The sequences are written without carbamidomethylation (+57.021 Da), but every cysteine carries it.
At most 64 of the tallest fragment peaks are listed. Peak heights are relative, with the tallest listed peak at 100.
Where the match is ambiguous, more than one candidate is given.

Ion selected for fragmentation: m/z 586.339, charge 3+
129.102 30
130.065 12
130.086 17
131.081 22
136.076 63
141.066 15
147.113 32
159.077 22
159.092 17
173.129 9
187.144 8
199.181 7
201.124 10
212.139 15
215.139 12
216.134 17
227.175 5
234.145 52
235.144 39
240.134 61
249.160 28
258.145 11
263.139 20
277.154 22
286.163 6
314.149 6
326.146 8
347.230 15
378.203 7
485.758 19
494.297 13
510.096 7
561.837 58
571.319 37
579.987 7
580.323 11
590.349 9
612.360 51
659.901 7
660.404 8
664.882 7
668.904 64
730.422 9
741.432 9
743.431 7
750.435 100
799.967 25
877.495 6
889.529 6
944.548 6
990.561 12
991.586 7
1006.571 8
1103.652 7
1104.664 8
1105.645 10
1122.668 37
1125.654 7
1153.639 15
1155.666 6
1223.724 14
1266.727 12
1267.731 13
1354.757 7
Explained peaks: 129.102 y1-H2O; 130.086 y1-NH3; 131.081 a2; 136.076 imm. Y; 141.066 b2-H2O; 147.113 y1; 159.077 b2; 173.129 internal-TV-CO; 187.144 internal-LT-CO; 201.124 internal-TV; 215.139 internal-LT; 216.134 y2-H2O; 234.145 y2; 235.144 internal-VY-CO; 240.134 b3-H2O; 249.160 internal-YL-CO; 258.145 b3; 263.139 internal-VY; 277.154 internal-YL; 347.230 y3; 378.203 internal-YLT; 494.297 y4; 561.837 y9++; 612.360 y10++; 659.901 y11-H2O++; 660.404 y11-H2O++ isotope; 668.904 y11++; 741.432 y12-H2O++; 750.435 y12++; 799.967 y13++; 1104.664 y9-H2O; 1105.645 y9-NH3; 1122.668 y9; 1223.724 y10
Sequence: GTVYLTPYRVIFLSK
Certainty: 99%
Not ruled out: -
Modifications: none
Molecular formula: C85H133N19O21
Monoisotopic mass: 1755.9923 Da
Explained intensity: 75%
Source protein: WW domain-binding protein 2 (Wbp2, P97765)
Protein positions: 48-62
Taxon: Mus musculus
Residues the ladder does not order: G1-T2, P7-I11

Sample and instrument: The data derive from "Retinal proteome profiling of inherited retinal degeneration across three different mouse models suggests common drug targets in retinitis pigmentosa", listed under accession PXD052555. Organism: Mus musculus. The sample: material: retina; genotype: Pde6b rd10 homozygous; health: retinitis pigmentosa model; time: postnatal day 38; setting: dark rearing to postnatal day 28, then cyclic light rearing for 9 days; sex: male. Protein digestion was performed with trypsin. Instrument: Q Exactive; fragmentation: HCD.